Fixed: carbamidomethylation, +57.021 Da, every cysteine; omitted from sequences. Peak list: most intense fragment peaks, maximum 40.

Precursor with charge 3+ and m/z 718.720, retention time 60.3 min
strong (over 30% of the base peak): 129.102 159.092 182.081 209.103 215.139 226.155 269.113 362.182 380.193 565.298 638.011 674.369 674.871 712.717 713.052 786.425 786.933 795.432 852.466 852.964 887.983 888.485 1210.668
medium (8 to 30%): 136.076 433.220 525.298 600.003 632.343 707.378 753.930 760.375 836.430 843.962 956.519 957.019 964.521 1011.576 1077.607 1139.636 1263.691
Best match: EIHAQAQLWLKRDPKASY
Match confidence: 99%
Elemental formula: C98H152N28O27
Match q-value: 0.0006
Peptide ends: one end was not made by the enzyme
Marked peaks: Y immonium (136.076); W immonium (159.092); y1 (182.081); int(HA) (209.103); a2 (215.139); int(PK) (226.155); y2 (269.113); b3-H2O (362.182); b3 (380.193); b4-H2O (433.220); y5 (565.298); y10 2+ (632.343); y16 3+ (638.011); precursor-H2O 3+ (712.717); precursor-NH3 3+ (713.052); b7-H2O (760.375); b13-H2O 2+ (786.425); b13-H2O 2+ isotope (786.933); b13 2+ (795.432); y7 (836.430); b14 2+ (843.962); y14 2+ (852.466); y14 2+ isotope (852.964); y15 2+ (887.983); y15 2+ isotope (888.485); y16 2+ (956.519); y16 2+ isotope (957.019); y8 (964.521); y9 (1077.607); y10 (1263.691)

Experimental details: The digestion used Asp-N. The peptide ions were fragmented by HCD; the mass spectrometer was Orbitrap Exploris 480.